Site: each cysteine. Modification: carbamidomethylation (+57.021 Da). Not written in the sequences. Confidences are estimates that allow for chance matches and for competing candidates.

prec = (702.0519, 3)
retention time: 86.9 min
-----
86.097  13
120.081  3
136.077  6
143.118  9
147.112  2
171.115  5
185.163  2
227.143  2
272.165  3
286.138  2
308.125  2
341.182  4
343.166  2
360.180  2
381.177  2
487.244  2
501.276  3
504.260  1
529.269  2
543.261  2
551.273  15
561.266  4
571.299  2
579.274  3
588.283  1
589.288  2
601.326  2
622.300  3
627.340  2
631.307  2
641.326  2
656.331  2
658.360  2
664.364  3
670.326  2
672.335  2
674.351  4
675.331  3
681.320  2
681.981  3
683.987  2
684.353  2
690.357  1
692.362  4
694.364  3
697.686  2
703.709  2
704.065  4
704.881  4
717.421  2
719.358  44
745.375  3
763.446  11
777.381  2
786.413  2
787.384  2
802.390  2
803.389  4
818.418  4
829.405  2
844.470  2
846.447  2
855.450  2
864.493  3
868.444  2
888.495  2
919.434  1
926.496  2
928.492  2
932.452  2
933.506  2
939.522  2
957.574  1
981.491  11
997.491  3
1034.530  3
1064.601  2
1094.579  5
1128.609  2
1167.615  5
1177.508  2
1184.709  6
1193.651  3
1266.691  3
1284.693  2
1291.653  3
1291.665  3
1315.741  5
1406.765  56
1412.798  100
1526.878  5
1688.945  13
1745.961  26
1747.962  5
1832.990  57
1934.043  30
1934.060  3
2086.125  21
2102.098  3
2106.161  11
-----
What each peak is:
- 147.112: y1 +K
- 957.574: y8
- 1184.709: y11 +GGL
- 1315.741: y12 +M
- 1412.798: y13 +P
- 763.446: y14++ +I
- 1688.945: y15 +Y
- 1745.961: y16 +G
- 1832.990: y17 +S
- 1934.043: y18 +T
- 171.115: b2 +GL
- 272.165: b3 +T
- 579.274: b6 +SGY
- 692.362: b7 +I
- 571.299: y5-H2O
- 864.493: y16-H2O++
- 341.182: b4-H2O
- 561.266: b6-H2O
- 674.351: b7-H2O
- 143.118: a2
- 664.364: a7
- 308.125: internal-SGY
- 86.097: imm(L/I)
- 136.077: imm(Y)
Best match: GLTSGYIPMGGLIVRDEVVK (confident, 99%)
Modified residues: none | Mass error: -2.8 ppm | Matched intensity: 50% | Backbone bonds with an ion: 10 of 19 | Precursor neutral mass: 2103.134 Da

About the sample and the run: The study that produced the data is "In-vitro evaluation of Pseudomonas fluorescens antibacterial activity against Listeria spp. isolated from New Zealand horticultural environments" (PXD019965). The sample analysed here came from Pseudomonas fluorescens. Sample conditions: material: cells; medium: BHI broth; time: 24 h growth; extract: whole-cell lysate, tryptic digest. Proteolysis: trypsin. Spectra were acquired on TripleTOF 6600.